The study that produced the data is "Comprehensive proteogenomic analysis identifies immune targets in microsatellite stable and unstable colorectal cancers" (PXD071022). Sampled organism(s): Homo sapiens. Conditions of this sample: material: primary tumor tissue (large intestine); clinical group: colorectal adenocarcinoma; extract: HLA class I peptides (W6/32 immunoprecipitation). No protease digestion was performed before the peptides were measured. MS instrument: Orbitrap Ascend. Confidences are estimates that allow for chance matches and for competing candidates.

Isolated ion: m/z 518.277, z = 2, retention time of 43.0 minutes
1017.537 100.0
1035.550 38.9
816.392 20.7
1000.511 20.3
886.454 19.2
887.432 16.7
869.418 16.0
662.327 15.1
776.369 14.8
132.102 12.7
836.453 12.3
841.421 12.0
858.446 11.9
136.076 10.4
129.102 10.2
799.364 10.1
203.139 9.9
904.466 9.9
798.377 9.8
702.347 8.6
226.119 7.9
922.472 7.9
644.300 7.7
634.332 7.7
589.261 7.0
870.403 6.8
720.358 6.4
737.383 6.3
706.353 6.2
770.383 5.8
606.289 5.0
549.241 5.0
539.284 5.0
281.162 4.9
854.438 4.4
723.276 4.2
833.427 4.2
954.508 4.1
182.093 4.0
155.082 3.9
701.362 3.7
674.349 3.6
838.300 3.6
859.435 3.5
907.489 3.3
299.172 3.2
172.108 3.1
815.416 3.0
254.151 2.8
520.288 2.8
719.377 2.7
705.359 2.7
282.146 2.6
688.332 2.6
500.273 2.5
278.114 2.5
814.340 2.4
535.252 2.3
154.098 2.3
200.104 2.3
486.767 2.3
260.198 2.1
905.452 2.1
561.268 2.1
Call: QAVKEYNAL, firm, 99%
Formula: C46H74N12O15 | Bonds covered: 6 of 8 | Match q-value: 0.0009 | From protein: Mth938 domain-containing protein (AAMDC, Q9H7C9) | Taxon: Homo sapiens
Fragment ions: y1 = 132.102, y2 = 203.139, y6 = 737.383, y7 = 836.453, y8 = 907.489, b2 = 200.104, b3 = 299.172, b6 = 719.377, y6-17 = 720.358, b2-18 = 182.093, b3-18 = 281.162, b3-17 = 282.146, b5-17 = 539.284, b6-18 = 701.362, b6-17 = 702.347, b7-17 = 816.392, b8-17 = 887.432, a2 = 172.108, parent = 1035.550, int KEYN = 535.252, immonium Y = 136.076